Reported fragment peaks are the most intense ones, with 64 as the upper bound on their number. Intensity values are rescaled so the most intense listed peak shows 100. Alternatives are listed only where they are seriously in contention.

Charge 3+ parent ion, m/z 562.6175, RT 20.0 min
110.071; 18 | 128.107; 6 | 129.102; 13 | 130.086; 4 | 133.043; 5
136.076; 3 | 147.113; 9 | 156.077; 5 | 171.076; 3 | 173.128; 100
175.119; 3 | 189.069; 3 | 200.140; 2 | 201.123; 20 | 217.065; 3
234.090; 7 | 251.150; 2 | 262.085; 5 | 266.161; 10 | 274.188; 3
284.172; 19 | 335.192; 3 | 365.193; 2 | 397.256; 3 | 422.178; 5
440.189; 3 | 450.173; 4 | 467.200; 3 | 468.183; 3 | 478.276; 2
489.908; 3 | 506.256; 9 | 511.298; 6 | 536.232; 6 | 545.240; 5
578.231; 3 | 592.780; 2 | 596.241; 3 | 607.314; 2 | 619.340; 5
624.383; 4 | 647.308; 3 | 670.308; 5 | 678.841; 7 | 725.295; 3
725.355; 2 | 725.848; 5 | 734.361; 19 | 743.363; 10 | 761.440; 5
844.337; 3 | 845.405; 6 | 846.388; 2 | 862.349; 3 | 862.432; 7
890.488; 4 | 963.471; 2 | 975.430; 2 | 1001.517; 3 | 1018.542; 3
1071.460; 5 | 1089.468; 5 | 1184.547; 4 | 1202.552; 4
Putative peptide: TVQ[Deamidated]GSGHQEHINIHK
Est. probability: 98%
Mods: deamidation on Q3
Molecular formula: C71H112N24O24
Calculated monoisotopic mass: 1684.8281 Da
Mass error: +1.5 ppm
Matched intensity: 61%
Protein's organism: Homo sapiens
Precursor neutral mass: 1684.831 Da
Assigned peaks: 173.13 a2, 201.12 b2, 284.17 y2, 734.36 y13-H2O++, 110.07 imm H, 129.10 y1-H2O, 743.36 y13++, 266.16 y2-H2O, 147.11 y1, 678.84 y12++, 511.30 y4, 761.44 y6, 890.49 y7, 130.09 y1-NH3, 624.38 y5, 1001.52 y8-NH3, 1018.54 y8, 397.26 y3, 365.19 internal HIN, 251.15 internal HI, 478.28 internal HINI

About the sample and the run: Sample: Homo sapiens. Sample conditions: clinical group: histologically normal; time: adult; material: platelets; extract: SDS-PAGE gel protein fractionation; method: gel fractionation, LTQ Orbitrap Elite; fraction: 08. Protease used: trypsin. Acquired with HCD fragmentation.